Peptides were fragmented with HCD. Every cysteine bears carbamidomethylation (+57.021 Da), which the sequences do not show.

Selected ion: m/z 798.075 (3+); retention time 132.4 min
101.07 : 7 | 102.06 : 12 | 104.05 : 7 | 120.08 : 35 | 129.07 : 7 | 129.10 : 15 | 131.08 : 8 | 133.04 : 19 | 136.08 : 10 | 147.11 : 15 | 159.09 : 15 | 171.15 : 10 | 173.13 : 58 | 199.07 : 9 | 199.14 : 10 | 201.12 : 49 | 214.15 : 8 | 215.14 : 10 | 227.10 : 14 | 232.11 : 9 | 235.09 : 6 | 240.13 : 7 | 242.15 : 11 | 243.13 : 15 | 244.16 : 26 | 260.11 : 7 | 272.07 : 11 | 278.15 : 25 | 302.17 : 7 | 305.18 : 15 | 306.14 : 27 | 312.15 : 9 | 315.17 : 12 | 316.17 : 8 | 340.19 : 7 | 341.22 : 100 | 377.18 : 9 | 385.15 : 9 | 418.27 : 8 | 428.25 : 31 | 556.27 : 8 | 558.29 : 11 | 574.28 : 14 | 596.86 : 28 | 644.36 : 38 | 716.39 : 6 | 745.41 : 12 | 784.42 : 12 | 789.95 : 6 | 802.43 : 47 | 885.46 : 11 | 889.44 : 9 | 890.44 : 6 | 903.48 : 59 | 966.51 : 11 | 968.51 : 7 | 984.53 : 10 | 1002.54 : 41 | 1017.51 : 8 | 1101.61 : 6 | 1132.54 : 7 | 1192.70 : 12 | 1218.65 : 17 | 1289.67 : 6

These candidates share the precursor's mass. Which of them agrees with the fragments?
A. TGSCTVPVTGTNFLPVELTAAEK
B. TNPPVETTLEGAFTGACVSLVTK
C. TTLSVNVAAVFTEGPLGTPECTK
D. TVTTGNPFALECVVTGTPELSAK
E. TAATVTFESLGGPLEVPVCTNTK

D

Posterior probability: 0.99
Matched peaks:
imm E 102.06
imm F 120.08
y1-H2O 129.10
imm C(cam) 133.04
y1 147.11
VV-CO internal 171.15
a2 173.13
VV internal 199.14
b2 201.12
LE-CO internal 215.14
PE internal 227.10
CV-CO internal 232.11
LE internal 243.13
CV internal 260.11
b3 302.17
y3 305.18
PFA internal 316.17
PEL internal 340.19
y4 418.27
b6-H2O 556.27
PFALE internal 558.29
b6 574.28
y6 644.36
y7 745.41
y8-H2O 784.42
y8 802.43
y9-H2O 885.46
b9 889.44
y9 903.48
y11 1101.61